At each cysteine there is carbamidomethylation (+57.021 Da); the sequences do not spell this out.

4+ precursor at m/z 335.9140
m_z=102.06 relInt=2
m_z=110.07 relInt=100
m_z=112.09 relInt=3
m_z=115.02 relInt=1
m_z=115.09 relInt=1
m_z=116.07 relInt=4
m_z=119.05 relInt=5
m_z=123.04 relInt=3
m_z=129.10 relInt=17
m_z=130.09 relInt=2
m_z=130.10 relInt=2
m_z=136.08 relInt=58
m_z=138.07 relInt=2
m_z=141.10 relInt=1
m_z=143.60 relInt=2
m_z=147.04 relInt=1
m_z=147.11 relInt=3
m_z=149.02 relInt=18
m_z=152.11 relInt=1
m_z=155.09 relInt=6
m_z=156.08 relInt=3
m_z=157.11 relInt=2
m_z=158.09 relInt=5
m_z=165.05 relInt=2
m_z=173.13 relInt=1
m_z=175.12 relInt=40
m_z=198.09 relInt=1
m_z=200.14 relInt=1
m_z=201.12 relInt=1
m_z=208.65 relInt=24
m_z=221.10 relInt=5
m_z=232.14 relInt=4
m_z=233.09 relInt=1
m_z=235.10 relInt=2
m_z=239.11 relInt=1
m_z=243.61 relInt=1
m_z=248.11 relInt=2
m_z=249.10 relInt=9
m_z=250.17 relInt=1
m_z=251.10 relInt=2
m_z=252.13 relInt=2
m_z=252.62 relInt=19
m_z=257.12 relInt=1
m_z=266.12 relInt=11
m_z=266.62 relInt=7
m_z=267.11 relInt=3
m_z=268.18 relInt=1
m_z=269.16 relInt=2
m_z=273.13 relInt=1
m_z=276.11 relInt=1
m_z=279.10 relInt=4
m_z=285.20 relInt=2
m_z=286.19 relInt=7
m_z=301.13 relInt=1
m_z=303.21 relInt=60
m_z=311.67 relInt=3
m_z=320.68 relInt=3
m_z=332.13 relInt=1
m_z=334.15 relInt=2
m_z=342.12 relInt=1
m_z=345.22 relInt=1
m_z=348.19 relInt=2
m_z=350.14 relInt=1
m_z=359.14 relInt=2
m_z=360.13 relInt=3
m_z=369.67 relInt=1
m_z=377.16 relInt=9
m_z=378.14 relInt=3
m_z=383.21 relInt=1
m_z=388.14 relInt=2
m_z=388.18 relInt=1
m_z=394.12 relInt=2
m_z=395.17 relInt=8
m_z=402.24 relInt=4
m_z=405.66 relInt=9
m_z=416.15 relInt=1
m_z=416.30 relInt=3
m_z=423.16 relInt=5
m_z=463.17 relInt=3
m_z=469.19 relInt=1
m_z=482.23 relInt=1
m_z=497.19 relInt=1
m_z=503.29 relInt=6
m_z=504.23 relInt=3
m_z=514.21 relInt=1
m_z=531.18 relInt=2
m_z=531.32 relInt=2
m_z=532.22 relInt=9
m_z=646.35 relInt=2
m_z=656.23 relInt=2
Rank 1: HQEHYDDIKR - near certain
PTMs: none | Elemental formula: C57H85N19O19 | Calculated mass: 1339.6269 Da | Precursor mass error: -0.0 ppm | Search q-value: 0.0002 | Protein match: Spectrin alpha chain, erythrocytic 1 (Spta1, D4A678) | Protein's organism: Rattus norvegicus | Measured neutral mass: 1339.627 Da | Residues whose order the peaks leave open: H1-Q2
Marked peaks:
  102.06 immonium E
  110.07 immonium H
  112.09 immonium R-NH3
  136.08 immonium Y
  143.60 y2-NH3++
  152.11 y2++
  157.11 y1-H2O
  158.09 y1-NH3
  175.12 y1
  198.09 b3++
  200.14 y3-NH3++
  208.65 y3++
  239.11 internal EH-CO
  248.11 b2-H2O
  249.10 b2-NH3
  251.10 internal YD-CO
  266.12 b2
  266.62 b4++
  267.11 internal EH
  273.13 internal HY-CO
  279.10 internal YD
  285.20 y2-H2O
  286.19 y2-NH3
  301.13 internal HY
  303.21 y2
  377.16 b3-H2O
  378.14 b3-NH3
  394.12 internal YDD
  395.17 b3
  405.66 b6++
  416.15 internal HYD
  416.30 y3
  463.17 b7++
  504.23 a4
  514.21 b4-H2O
  531.18 internal HYDD
  531.32 y4
  532.22 b4
  646.35 y5

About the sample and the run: Species of origin: Rattus norvegicus. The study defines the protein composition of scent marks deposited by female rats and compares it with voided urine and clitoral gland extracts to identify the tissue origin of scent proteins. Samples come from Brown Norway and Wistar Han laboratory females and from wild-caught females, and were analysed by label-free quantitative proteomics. Scent marks, urine or clitoral gland extracts diluted in 25 mM ammonium bicarbonate, in-solution trypsin digestion; nanoLC C18 (50 cm) 3-40% acetonitrile gradient, Q Exactive or Q Exactive HF, DDA top-10 HCD, label-free quantification. Conditions of this sample: method: nanoLC-MS/MS, data-dependent acquisition, label-free. Proteolysis: trypsin.